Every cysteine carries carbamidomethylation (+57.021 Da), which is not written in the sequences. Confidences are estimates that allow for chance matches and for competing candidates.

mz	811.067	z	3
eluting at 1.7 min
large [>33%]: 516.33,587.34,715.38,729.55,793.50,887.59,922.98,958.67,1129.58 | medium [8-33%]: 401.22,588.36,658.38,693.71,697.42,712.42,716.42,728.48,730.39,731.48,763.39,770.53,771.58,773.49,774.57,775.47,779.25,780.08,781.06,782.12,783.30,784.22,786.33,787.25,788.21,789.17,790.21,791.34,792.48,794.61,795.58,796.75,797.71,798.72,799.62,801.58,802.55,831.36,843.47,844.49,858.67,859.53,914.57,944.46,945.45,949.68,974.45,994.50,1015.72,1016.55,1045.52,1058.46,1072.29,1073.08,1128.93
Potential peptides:
- (+26)-RGDDFITLNAEQAMQGAADILR [about even]
Neutral mass: 2430.179 Da
Peak assignments:
401.22 → y3
516.33 → y4
587.34 → y5
588.36 → y5 iso1
658.38 → y6
697.42 → y7-H2O
715.38 → y7
716.42 → y7 iso1
729.55 → b13 2+
831.36 → b7
843.47 → y8
844.49 → y8 iso1
887.59 → b16 2+
922.98 → b17 2+
944.46 → b8
945.45 → b8 iso1
958.67 → b18 2+
974.45 → y9
1045.52 → y10
1058.46 → b9
1129.58 → b10

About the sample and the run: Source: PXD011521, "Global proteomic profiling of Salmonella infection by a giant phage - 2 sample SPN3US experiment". Digestion: trypsin. What were the spectra measured on? LTQ Orbitrap Velos. Fragments were measured at unit resolution, so match them within 0.5 m/z.